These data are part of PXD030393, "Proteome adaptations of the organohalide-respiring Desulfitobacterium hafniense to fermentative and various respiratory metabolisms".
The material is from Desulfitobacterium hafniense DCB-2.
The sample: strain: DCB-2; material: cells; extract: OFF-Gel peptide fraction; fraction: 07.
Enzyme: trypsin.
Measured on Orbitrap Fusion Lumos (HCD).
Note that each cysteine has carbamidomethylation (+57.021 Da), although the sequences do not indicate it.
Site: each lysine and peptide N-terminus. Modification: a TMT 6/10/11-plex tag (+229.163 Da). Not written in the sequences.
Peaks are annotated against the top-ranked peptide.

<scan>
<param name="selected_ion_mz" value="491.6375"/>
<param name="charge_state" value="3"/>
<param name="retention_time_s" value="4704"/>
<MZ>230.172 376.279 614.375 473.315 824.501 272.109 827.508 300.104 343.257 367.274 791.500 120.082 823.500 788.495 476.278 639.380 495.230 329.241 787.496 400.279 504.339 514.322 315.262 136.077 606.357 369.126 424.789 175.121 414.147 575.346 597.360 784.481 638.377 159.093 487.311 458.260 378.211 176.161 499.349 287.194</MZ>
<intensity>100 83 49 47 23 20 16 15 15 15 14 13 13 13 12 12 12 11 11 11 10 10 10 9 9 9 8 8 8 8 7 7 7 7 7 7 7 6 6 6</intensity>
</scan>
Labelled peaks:
230.172 → cleaved tag
287.194 → b1
376.279 → y1
400.279 → b2
487.311 → y2-NH3
499.349 → b3
504.339 → y2
614.375 → b4
784.481 → b6
Candidates:
1. GIVDIGNAQK	near certain, 99%
Modifications: only the fixed ones
Theoretical neutral mass: 1471.8764 Da
Intensity explained: 42%
Backbone bonds with an ion: 7 of 9
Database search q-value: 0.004
Taxon: Desulfitobacterium hafniense
Neutral mass: 1471.891 Da
Order taken from the database: I5-G6, N7-A8